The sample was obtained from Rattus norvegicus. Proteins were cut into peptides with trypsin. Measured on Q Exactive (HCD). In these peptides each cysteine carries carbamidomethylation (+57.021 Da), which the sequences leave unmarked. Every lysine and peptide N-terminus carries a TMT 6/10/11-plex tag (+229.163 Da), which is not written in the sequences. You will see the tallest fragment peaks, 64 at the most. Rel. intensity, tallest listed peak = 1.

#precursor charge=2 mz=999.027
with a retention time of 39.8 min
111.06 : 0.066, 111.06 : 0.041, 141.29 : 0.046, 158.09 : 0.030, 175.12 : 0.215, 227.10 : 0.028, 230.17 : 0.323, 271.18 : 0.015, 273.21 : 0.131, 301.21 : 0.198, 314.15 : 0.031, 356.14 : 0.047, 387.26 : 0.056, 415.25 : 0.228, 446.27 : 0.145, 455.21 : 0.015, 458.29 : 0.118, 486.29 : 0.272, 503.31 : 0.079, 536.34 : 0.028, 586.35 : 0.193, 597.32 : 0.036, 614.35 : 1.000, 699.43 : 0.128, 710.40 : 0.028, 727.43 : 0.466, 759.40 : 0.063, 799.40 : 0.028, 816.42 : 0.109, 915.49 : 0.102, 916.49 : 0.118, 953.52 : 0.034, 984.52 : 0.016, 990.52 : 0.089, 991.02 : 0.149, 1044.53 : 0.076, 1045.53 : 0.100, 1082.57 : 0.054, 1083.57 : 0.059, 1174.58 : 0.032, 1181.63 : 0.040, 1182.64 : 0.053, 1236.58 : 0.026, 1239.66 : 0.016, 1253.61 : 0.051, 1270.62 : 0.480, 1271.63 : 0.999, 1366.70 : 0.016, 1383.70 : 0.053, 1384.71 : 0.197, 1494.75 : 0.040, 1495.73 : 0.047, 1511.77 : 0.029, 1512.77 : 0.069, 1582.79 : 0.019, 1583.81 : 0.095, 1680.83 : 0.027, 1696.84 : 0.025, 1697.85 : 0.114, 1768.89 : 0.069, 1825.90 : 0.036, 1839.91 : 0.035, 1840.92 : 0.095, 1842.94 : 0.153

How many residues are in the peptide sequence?
17 residues long.

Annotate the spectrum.
158.09 [y1-NH3] | 175.12 [y1] | 227.10 [internal PE] | 230.17 [tag ion] | 271.18 [y2-NH3] | 273.21 [a1] | 301.21 [b1] | 314.15 [internal NAQ] | 356.14 [internal PEE] | 387.26 [a2] | 415.25 [b2] | 446.27 [y4] | 455.21 [internal PEEV] | 458.29 [a3] | 486.29 [b3] | 586.35 [a4] | 597.32 [b4-NH3] | 614.35 [b4] | 699.43 [a5] | 710.40 [b5-NH3] | 727.43 [b5] | 759.40 [y7] | 799.40 [y8-NH3] | 816.42 [y8] | 915.49 [y9] | 916.49 [y9 isotope] | 953.52 [b7] | 990.52 [parent-NH3^2] | 991.02 [parent-NH3^2 isotope] | 1044.53 [y10] | 1082.57 [b8] | 1083.57 [b8 isotope] | 1181.63 [b9] | 1182.64 [b9 isotope] | 1270.62 [y12] | 1383.70 [y13] | 1494.75 [y14-NH3] | 1511.77 [y14] | 1582.79 [y15] | 1696.84 [y16]

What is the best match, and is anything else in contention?
1. ANAQIPEEVGPSEASLR 99%